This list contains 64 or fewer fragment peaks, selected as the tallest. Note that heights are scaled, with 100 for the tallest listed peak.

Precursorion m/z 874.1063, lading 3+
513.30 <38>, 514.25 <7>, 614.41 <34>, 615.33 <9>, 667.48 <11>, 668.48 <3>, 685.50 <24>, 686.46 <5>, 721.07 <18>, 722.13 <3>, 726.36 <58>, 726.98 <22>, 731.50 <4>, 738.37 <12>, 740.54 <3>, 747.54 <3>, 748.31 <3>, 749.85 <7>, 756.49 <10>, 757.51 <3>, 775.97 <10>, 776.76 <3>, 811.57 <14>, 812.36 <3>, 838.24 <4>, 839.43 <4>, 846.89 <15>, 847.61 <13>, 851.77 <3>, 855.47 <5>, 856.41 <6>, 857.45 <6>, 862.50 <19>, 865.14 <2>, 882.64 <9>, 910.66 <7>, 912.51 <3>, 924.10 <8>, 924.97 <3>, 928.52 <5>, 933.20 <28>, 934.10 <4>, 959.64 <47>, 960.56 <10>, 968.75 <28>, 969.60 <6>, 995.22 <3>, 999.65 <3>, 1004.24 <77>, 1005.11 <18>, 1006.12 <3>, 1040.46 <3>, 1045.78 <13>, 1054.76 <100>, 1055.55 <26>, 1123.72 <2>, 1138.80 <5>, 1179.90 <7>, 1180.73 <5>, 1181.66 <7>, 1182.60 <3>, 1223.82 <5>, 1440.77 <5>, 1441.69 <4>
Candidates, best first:
1. HASHTSPSSATATATAAAAATAATPAGLR, probability 90%
Modifications: none | Chemical formula: C108H178N36O40 | Monoisotopic mass: 2619.3001 Da | Error: -1.2 ppm | Matched intensity: 65% | Cleavages seen: 11 of 28 | Taxon: Chlamydomonas reinhardtii | Measured neutral mass: 2619.297 Da
Peak annotations: 513.30 (y5), 614.41 (y6), 685.50 (y7), 756.49 (y8), 857.45 (y9), 928.52 (y10), 999.65 (y11), 865.14 (y20 2+), 740.54 (b16 2+), 811.57 (b18 2+), 846.89 (b19 2+), 882.64 (b20 2+), 933.20 (b21 2+), 968.75 (b22 2+), 1004.24 (b23 2+), 1054.76 (b24 2+), 1138.80 (b26 2+), 1223.82 (b28 2+), 667.48 (y7-H2O), 738.37 (y8-H2O), 839.43 (y9-H2O), 1123.72 (y13-H2O), 924.10 (b21-H2O 2+), 959.64 (b22-H2O 2+), 1045.78 (b24-H2O 2+), 775.97 (b17 2+ or y26 3+), 514.25 (y5 isotope), 615.33 (y6 isotope), 686.46 (y7 isotope), 757.51 (y8 isotope)

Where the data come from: Material from Chlamydomonas reinhardtii was analysed. Sample conditions: run type: fraction series; strain: UTEX 2337 (cell wall-less); material: whole cells; extract: nuclear extract (CelLytic PN kit); method: size exclusion fractionation (BioSep-SEC-s4000), Orbitrap Fusion; fraction: 27. Enzyme: trypsin. Fragment masses are of low resolution, good to about 0.5 m/z.